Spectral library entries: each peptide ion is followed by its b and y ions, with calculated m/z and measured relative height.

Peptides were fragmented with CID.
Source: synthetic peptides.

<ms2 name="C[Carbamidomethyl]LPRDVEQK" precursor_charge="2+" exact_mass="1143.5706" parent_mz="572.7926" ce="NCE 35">
<mz_values>274.122 275.171 371.175 387.709 404.214 435.711 436.235 492.777 499.740 503.282 527.276 618.309 642.303 741.371 774.410 870.414 871.463 998.472</mz_values>
<intensity_values>9 18 2 1 3 3 22 4 5 33 14 4 49 13 2 100 75 37</intensity_values>
<annotation>"b2" "y2" "b3" "y6++" "y3" "b7++" "y7++" "y8++" "b8++" "y4" "b4" "y5" "b5" "b6" "y6" "b7" "y7" "b8"</annotation>
</ms2>

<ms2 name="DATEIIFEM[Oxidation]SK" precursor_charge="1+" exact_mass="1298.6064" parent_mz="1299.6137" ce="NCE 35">
<mz_values>381.180 417.162 510.223 530.246 643.330 657.291 770.375 790.398 883.459 919.441 1012.502 1066.476 1113.550 1153.508 1184.587</mz_values>
<intensity_values>13 4 29 23 28 100 57 26 36 63 10 19 18 19 95</intensity_values>
<annotation>"y3" "b4" "y4" "b5" "b6" "y5" "y6" "b7" "y7" "b8" "y8" "b9" "y9" "b10" "y10"</annotation>
</ms2>

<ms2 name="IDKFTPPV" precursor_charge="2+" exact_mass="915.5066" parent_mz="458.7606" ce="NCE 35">
<mz_values>215.139 229.118 312.192 344.705 351.695 357.213 400.221 413.239 504.282 560.308 605.329 688.403 702.382 799.435 803.430</mz_values>
<intensity_values>18 8 100 2 3 3 30 4 2 2 74 15 11 2 8</intensity_values>
<annotation>"y2" "b2" "y3" "y6++" "b6++" "b3" "b7++" "y4" "b4" "y5" "b5" "y6" "b6" "b7" "y7"</annotation>
</ms2>

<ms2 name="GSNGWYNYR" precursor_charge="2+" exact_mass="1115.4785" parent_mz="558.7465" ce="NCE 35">
<mz_values>175.119 259.104 316.125 338.182 401.188 452.225 486.720 502.204 530.236 615.289 665.268 779.311 801.368 858.389 942.374 972.432</mz_values>
<intensity_values>6 2 8 16 2 28 41 19 4 100 6 3 27 24 3 3</intensity_values>
<annotation>"y1" "b3" "b4" "y2" "y5++" "y3" "y7++" "b5" "y8++" "y4" "b6" "b7" "y5" "y6" "b8" "y7"</annotation>
</ms2>

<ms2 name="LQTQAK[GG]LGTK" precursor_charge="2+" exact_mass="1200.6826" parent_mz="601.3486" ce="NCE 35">
<mz_values>242.150 248.160 305.182 343.198 392.719 418.266 430.253 449.261 477.772 480.777 528.296 542.293 544.807 660.404 731.441 784.431 859.500 897.515 954.537 960.547 1055.584 1088.606</mz_values>
<intensity_values>22 5 13 28 3 17 2 1 1 22 40 43 68 100 30 8 26 14 9 82 16 1</intensity_values>
<annotation>"b2" "y2" "y3" "b3" "b6++" "y4" "y7++" "b7++" "b8++" "y8++" "b9++" "b5" "y9++" "y5" "y6" "b6" "y7" "b7" "b8" "y8" "b9" "y9"</annotation>
</ms2>

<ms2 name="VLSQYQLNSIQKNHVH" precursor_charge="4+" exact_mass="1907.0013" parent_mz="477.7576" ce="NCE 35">
<mz_values>213.160 397.219 428.250 494.260 536.946 538.783 565.957 591.314 595.325 603.652 659.355 719.372 740.886</mz_values>
<intensity_values>5 2 2 3 1 7 100 1 17 15 5 2 13</intensity_values>
<annotation>"b2" "y10+++" "b4" "y12+++" "y13+++" "y9++" "y14+++" "b5" "y10++" "y15+++" "y11++" "b6" "y12++"</annotation>
</ms2>

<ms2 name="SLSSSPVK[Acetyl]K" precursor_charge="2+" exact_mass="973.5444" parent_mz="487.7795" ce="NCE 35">
<mz_values>147.113 201.123 288.155 317.218 344.205 375.187 387.721 414.727 416.287 444.263 462.219 513.340 600.372 658.341 687.404 774.436 828.446</mz_values>
<intensity_values>6 34 11 6 1 9 23 2 2 8 8 25 37 4 22 100 17</intensity_values>
<annotation>"y1" "b2" "b3" "y2" "y6++" "b4" "y7++" "b8++" "y3" "y8++" "b5" "y4" "y5" "b7" "y6" "y7" "b8"</annotation>
</ms2>

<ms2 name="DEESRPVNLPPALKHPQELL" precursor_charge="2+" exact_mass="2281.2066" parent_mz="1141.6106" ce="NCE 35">
<mz_values>502.287 599.340 617.253 653.325 736.399 784.962 813.374 833.488 864.494 890.971 911.539 927.417 955.055 977.578 1019.521 1040.501 1048.615 1076.063 1084.097 1242.720 1305.643 1355.805 1418.727 1469.848 1546.822 1568.916 1665.969 1683.881</mz_values>
<intensity_values>2 26 6 1 16 3 3 28 7 4 3 11 51 9 47 42 6 85 100 40 14 6 14 2 57 4 17 54</intensity_values>
<annotation>"y4" "y5" "b5" "b12++" "y6" "y14++" "b7" "y15++" "y7" "b16++" "y16++" "b8" "y17++" "y8" "b18++" "b9" "y9" "b19++" "y19++" "y11" "b12" "y12" "b13" "y13" "b14" "y14" "y15" "b15"</annotation>
</ms2>